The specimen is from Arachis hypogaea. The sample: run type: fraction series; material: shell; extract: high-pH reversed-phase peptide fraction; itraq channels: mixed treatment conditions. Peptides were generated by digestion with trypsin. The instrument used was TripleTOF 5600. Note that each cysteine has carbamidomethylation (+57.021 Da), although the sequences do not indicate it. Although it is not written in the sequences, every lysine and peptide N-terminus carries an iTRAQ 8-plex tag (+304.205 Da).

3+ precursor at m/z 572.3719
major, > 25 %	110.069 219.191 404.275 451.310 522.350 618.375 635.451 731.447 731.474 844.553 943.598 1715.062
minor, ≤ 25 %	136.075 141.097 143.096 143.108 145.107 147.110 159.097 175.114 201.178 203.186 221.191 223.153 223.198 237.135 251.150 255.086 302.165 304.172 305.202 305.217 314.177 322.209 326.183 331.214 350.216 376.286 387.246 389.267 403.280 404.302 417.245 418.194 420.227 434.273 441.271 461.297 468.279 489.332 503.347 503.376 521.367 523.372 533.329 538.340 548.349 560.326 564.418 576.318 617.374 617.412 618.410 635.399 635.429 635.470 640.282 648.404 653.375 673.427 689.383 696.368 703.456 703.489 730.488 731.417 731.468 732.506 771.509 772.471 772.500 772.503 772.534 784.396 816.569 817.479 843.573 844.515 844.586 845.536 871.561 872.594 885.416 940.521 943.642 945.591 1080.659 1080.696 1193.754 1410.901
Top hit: VVDLIVHIAK - 99%
Mods: only the fixed ones; Precursor error: -1.6 ppm; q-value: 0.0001
Annotation:
ion	m/z
imm H	110.069
internal HI-CO	223.153
internal VH	237.135
internal HI	251.150
internal IVH	350.216
a1	376.286
b1	404.275
internal VDLI	441.271
y1	451.310
b2	503.347
y2	522.350
b3	618.375
y3-NH3	618.410
y3	635.429
a4	703.456
b4	731.468
y4	772.500
b5	844.553
y5	871.561
b6	943.598
b7	1080.659
y7-NH3	1080.696
b8	1193.754